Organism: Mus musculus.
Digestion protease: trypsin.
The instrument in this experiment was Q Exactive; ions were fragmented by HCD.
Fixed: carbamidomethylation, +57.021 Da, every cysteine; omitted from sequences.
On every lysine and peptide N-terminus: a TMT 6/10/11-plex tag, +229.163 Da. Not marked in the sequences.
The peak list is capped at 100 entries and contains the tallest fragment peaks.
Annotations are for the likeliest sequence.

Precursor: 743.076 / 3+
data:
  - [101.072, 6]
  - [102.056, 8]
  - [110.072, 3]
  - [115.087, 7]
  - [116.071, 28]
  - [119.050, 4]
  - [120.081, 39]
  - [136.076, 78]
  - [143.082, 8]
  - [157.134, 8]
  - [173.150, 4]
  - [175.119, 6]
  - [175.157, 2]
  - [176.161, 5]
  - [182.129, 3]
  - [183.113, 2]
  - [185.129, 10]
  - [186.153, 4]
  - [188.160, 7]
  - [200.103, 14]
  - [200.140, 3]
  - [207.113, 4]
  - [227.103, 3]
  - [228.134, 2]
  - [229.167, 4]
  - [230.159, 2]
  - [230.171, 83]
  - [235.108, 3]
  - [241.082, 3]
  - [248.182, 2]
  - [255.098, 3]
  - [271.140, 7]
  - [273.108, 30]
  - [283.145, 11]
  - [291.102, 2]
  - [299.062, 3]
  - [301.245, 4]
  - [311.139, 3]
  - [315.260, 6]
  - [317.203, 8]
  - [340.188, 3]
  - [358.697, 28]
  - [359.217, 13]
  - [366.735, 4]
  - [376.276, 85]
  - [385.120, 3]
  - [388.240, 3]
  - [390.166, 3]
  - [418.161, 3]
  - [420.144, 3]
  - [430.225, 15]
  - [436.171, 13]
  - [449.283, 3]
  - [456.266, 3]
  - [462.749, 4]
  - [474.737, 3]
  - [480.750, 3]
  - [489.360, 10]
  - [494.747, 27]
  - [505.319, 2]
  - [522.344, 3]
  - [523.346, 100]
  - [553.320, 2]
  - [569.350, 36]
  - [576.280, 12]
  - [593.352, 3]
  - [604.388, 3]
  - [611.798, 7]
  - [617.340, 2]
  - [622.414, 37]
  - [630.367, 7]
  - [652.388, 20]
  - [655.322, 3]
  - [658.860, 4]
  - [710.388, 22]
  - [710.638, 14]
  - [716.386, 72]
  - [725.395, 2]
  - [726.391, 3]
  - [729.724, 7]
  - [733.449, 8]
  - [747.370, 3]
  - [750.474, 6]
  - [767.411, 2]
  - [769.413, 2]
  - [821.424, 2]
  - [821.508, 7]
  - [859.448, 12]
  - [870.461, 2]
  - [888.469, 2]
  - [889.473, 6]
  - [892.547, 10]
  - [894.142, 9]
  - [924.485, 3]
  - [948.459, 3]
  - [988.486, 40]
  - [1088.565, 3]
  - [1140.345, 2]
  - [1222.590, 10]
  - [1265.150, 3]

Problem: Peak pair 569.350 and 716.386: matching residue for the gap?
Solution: The residue matching the gap of 147.036 is methionine (M) with oxidation, residue mass 147.035.

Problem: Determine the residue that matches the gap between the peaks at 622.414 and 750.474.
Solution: Gap 128.060: glutamine (Q), residue mass 128.059.

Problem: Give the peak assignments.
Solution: y1 376.28; y2 523.35; y3 622.41; y4 750.47; y5 821.51; y6 892.55; b1 359.22; b2 456.27; b3 569.35; b4 716.39; b5 859.45; b6 988.49; b8 1222.59; y4-17 733.45; y12-17^2 821.42; b4-64 652.39; b6-64 924.49; int AA-28 115.09; int AA 143.08; int AI-28 157.13; int AI 185.13; int AQ 200.10; int QV-28 200.14; int YA-28 207.11; int QV 228.13; int YA 235.11; int E[Methyl]E-18 255.10; int AAQ 271.14; int E[Methyl]E 273.11; int M[Oxidation]E[Methyl] 291.10; int E[Methyl]EY-18 418.16; int M[Oxidation]E[Methyl]E 420.14; int E[Methyl]EY 436.17; immonium Q 101.07; immonium E 102.06; immonium F 120.08; immonium Y 136.08; intact tag 230.17

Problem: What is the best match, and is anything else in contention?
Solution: EPLM[Oxidation]E[Methyl]EYAIAAQVFK - highly likely

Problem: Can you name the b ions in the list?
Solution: b1, b2, b3, b4, b5, b6 and b8.

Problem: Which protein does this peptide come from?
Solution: AMP deaminase 1 (Ampd1, Q3V1D3), residues 657 to 671.

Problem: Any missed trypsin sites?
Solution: None were missed.